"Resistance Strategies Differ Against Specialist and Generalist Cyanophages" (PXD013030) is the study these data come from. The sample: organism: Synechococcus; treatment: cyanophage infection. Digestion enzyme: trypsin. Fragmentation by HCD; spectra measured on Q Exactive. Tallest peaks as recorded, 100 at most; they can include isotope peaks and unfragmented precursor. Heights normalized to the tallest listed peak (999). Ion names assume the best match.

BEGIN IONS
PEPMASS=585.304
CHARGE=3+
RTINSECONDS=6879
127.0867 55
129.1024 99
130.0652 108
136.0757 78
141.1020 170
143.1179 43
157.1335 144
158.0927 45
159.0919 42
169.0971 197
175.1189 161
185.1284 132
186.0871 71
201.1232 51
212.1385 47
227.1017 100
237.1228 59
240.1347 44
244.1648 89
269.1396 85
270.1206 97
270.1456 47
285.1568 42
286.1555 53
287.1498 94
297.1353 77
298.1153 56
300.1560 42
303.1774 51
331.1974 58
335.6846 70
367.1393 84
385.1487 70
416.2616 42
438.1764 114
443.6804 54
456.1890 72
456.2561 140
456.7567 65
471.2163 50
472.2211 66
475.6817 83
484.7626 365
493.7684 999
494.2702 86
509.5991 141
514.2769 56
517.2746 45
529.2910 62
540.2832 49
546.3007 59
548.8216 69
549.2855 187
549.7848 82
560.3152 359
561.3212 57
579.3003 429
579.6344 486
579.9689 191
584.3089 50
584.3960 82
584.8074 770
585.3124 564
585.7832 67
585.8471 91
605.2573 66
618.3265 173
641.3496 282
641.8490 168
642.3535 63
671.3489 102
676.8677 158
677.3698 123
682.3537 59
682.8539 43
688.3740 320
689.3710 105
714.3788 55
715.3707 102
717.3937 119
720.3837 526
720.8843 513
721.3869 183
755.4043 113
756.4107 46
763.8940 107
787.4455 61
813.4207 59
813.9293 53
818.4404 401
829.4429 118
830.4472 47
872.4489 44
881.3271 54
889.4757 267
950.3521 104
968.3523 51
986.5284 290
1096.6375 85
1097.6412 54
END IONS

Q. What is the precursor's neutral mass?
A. First m/z − 1.00728, then × 3: 1752.890 Da.

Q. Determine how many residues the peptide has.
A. A total of 16 residues.

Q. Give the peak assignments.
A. y_1 +R at 175.12, y_7 at 755.40, y_8^2 +R at 456.26, y_10^2 +AD at 549.29, y_12^2 +IA at 641.35, y_13^2 +A at 676.87, y_14^2 +S at 720.38, y_15^2 +W at 813.42, y_1-17 at 158.09, y_10-18^2 at 540.28, b_2-18 at 297.14, b_2-17 at 298.12, b_3-17 at 385.15, b_4-17 at 456.19, a_2 at 287.15, precursor-18^3 at 579.30, EAV internal at 300.16, W immonium at 159.09, y_8^2 isotope at 456.76, y_10^2 isotope at 549.78, precursor-18^3 isotope at 579.63, precursor-18^3 2nd isotope at 579.97, y_12^2 isotope at 641.85, y_12^2 2nd isotope at 642.35, y_13^2 isotope at 677.37, y_14^2 isotope at 720.88, y_14^2 2nd isotope at 721.39, y_7 isotope at 756.41, y_15^2 isotope at 813.93

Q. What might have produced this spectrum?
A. QWSAIAADRPPEAVSR
Match probability: 99%
Other contenders: nothing close
Apparently also in the isolation window: FPSASDM[Oxidation]ESVQGSIQR (3+, m/z 585.61): y_2 at 303.18, y_3 at 416.26, y_5 at 560.32, b_6 at 605.26, y_6 at 688.37, y_7 at 787.45